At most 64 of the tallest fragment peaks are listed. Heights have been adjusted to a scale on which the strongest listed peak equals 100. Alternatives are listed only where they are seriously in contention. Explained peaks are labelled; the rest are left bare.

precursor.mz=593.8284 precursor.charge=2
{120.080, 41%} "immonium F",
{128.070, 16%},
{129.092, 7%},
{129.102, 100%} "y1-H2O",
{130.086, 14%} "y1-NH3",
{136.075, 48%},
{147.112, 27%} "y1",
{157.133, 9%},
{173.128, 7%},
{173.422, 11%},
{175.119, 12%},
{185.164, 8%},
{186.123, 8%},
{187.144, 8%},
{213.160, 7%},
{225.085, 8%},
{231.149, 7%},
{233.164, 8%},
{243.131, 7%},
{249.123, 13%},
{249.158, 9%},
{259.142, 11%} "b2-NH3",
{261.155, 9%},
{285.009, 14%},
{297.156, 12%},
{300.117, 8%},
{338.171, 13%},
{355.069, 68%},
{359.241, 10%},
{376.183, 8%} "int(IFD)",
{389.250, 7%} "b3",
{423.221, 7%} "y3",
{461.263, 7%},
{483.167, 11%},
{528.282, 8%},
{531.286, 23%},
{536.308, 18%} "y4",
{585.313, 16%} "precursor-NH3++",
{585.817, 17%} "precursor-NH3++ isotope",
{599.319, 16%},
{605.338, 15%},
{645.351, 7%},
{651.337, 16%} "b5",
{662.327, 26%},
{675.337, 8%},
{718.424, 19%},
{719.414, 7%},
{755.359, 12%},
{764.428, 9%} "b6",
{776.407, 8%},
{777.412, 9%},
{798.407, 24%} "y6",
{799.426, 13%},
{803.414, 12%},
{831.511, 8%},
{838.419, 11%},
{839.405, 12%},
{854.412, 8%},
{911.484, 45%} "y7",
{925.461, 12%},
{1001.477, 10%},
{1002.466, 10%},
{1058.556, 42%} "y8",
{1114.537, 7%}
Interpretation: KFIFDLFEK [high, 99%]
Modifications: none
Calculated mass: 1185.6434 Da
Error: -1.0 ppm
Intensity explained: 40%
Backbone bonds with an ion: 6 of 8
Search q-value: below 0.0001
Source protein: dTDP-glucose 4,6-dehydratase (ABID13_002969, A0ABV2FZ57)
Residues: 64-72
Taxon: Enterocloster citroniae
Observed mass: 1185.642 Da

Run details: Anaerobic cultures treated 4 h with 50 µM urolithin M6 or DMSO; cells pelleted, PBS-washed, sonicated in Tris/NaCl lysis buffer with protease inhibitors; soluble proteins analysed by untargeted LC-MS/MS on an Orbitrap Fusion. Proteins were proteolysed with trypsin. Instrument: Orbitrap Fusion.